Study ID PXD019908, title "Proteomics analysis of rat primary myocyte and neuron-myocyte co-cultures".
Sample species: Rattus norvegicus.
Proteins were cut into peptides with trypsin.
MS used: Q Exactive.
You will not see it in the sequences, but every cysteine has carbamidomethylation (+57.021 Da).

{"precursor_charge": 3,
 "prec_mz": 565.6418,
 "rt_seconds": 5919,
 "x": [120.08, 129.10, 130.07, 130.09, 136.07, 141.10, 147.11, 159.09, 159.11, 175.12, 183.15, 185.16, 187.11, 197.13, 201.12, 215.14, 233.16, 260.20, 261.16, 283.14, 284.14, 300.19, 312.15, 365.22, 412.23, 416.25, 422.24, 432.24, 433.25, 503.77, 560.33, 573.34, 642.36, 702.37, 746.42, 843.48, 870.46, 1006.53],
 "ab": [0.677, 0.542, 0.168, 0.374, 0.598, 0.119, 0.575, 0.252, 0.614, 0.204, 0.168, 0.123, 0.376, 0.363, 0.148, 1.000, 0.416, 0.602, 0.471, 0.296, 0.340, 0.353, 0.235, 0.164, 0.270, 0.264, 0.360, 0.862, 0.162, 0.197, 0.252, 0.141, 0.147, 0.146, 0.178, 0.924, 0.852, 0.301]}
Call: ELSVLFYPWKPTSK
Conf.: 0.90
Mods: none | Explained intensity: 70% | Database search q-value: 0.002 | Protein match: Beta-mannosidase (Manba, Q4FZV0) | Position in protein: 852-865 | Organism: Rattus norvegicus | Order not shown by the fragments: E1-F6, P11-S13
Fragment annotation: 215.14 is a2 | 843.48 is y7 | 432.24 is y4 | 120.08 is F immonium | 159.11 is internal SV-CO | 136.07 is Y immonium | 147.11 is y1 | 129.10 is y1-H2O | 261.16 is internal LF | 233.16 is internal LF-CO | 187.11 is internal SV | 130.09 is y1-NH3 | 422.24 is y7++ | 300.19 is internal LSV | 1006.53 is y8 | 412.23 is internal PWK | 560.33 is y5 | 159.09 is W immonium | 312.15 is b3-H2O | 503.77 is y8++ | 746.42 is y6 | 201.12 is internal LS